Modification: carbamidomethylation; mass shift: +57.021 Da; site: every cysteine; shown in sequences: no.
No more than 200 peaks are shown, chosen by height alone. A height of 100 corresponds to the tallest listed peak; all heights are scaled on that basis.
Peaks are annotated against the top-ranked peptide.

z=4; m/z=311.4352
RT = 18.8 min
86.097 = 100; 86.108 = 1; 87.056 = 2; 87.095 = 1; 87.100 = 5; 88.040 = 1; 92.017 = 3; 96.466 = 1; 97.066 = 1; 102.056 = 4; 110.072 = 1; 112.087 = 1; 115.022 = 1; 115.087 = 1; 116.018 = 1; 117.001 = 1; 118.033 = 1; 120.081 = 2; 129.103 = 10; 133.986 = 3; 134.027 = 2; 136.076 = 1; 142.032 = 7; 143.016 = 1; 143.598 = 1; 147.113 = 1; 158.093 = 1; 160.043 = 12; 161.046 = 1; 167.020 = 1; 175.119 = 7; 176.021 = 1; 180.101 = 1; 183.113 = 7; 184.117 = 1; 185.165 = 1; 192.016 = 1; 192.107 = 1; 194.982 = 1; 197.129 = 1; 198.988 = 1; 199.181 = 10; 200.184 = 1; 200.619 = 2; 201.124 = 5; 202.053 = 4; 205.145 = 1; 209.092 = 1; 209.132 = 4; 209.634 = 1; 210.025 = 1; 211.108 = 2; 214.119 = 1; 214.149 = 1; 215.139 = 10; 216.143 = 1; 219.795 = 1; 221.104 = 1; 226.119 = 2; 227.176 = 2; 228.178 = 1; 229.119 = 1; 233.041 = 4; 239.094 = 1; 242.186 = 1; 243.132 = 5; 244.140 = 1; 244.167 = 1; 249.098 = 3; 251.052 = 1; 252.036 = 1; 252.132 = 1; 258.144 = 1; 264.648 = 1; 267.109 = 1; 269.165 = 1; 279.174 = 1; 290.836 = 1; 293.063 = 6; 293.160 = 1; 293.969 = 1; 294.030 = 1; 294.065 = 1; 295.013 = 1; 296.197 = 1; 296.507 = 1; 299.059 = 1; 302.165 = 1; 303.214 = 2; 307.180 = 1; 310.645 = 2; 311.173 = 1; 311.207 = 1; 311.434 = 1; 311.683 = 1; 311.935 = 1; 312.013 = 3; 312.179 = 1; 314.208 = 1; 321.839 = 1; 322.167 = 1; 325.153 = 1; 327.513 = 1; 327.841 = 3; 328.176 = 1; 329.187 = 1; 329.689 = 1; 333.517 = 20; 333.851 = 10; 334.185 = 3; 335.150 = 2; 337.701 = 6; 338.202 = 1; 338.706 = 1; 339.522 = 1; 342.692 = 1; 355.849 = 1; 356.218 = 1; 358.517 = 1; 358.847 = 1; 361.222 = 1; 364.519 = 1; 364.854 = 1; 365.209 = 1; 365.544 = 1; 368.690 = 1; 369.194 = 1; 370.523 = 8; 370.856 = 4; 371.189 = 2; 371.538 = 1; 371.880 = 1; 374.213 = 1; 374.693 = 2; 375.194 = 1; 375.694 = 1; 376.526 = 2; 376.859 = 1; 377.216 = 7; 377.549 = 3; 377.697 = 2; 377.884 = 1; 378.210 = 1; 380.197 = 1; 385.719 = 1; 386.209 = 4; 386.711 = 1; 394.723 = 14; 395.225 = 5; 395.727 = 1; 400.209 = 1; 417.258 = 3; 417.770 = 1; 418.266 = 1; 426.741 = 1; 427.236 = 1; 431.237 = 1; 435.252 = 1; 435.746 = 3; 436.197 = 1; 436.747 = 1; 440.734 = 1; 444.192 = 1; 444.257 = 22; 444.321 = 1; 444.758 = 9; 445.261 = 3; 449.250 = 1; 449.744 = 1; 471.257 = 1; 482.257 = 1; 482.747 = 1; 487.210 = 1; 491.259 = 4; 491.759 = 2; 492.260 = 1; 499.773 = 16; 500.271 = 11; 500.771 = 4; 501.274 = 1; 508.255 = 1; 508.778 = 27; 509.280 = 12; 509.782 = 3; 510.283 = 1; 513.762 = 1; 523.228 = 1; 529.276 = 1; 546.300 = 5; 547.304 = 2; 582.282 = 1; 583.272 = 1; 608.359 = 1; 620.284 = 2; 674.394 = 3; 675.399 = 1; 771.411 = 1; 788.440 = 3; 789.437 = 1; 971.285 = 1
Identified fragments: y1 = 175.119 | y2 = 303.214 | y3 = 417.258 | y3++ = 209.132 | y4 = 546.300 | y5 = 674.394 | y5++ = 337.701 | y6 = 788.440 | y6++ = 394.723 | y7++ = 444.257 | y7+++ = 296.507 | y8++ = 508.778 | y8+++ = 339.522 | y9+++ = 377.216 | b2 = 227.176 | b3 = 356.218 | y1-NH3 = 158.093 | y2-NH3++ = 143.598 | y3-NH3++ = 200.619 | y4-NH3 = 529.276 | y4-H2O++ = 264.648 | y5-NH3++ = 329.187 | y6-NH3 = 771.411 | y6-H2O++ = 385.719 | y6-NH3++ = 386.209 | y7-H2O++ = 435.252 | y7-NH3++ = 435.746 | y8-H2O++ = 499.773 | a2 = 199.181 | p-NH3++++ = 307.180 | p++++ = 311.434 | EV-CO internal = 201.124 | EV-H2O internal = 211.108 | VN internal = 214.119 | IE-CO internal = 215.139 | EV internal = 229.119 | IE internal = 243.132 | KE internal = 258.144 | EVNK internal = 471.257 | L/I immonium = 86.097 | N immonium = 87.056 | E immonium = 102.056 | R-NH3 immonium = 112.087 | a2 13C = 200.184 | y3++ 13C = 209.634 | IE-CO internal 13C = 216.143 | b2 13C = 228.178 | p++++ 13C = 311.683 | p++++ 13C2 = 311.935 | y5-NH3++ 13C = 329.689 | y5++ 13C = 338.202 | y5++ 13C2 = 338.706 | y9+++ 13C = 377.549 | y9+++ 13C2 = 377.884 | y6-NH3++ 13C = 386.711 | y6++ 13C = 395.225 | y6++ 13C2 = 395.727 | y7++ 13C = 444.758 | y7++ 13C2 = 445.261 | y8-H2O++ 13C = 500.271 | y8-H2O++ 13C2 = 500.771 | y8-H2O++ 13C3 = 501.274 | y8++ 13C = 509.280 | y8++ 13C2 = 509.782 | y8++ 13C3 = 510.283 | y4 13C = 547.304 | y5 13C = 675.399 | y6 13C = 789.437
Putative peptide: LIEVNKENKR
How sure: near certain, 99%
Modifications: none
Molecular formula: C53H95N17O17
Mass error: +2.0 ppm
Intensity explained: 62%
Backbone bonds with an ion: 9 of 9
Measured neutral mass: 1241.712 Da
Order taken from the database: none

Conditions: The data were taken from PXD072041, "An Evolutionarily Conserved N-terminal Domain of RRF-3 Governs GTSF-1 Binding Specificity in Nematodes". Species listed for the study: Caenorhabditis briggsae and Pristionchus pacificus. Recorded for this sample: material: whole animals (gravid adults); genotype: wild type; treatment: IgG control (rabbit IgG); time: adult; extract: immunoprecipitation. Digestion protease: trypsin. Recorded with HCD fragmentation (instrument: Q Exactive Plus).